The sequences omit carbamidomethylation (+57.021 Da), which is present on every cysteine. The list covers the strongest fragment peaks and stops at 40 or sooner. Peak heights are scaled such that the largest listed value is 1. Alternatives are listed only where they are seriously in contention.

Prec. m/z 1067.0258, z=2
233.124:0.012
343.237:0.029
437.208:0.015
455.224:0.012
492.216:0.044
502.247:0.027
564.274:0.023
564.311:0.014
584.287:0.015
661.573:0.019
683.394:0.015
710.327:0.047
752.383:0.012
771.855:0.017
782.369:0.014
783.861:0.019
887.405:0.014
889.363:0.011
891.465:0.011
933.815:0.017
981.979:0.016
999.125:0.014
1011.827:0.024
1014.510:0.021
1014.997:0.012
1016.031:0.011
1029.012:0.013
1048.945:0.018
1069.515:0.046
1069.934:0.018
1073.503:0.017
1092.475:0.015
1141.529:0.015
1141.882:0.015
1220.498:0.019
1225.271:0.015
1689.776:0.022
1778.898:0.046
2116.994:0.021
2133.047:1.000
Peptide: (+26.02)-EGAAHAFAQYNLDQFTPVK, probability 35% / anything else, probability 65%
Peak labels: 343.237 is y3, 492.216 is b5, 710.327 is b7, 771.855 is b14²⁺, 887.405 is b16-NH3²⁺, 1689.776 is b15, 1778.898 is y15, 2133.047 is prec

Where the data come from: Species sampled: Mus musculus. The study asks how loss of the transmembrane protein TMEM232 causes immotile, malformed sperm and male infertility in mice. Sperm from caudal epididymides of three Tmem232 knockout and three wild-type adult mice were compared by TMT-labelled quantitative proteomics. Conditions of this sample: material: sperm from caudal epididymis; time: 8 weeks old; multiplexed genotypes: Tmem232 knockout and wild type. Protein cleavage by trypsin. MS/MS acquired on timsTOF Pro. Fragments with a clear isotope pattern were recalculated as singly charged ions.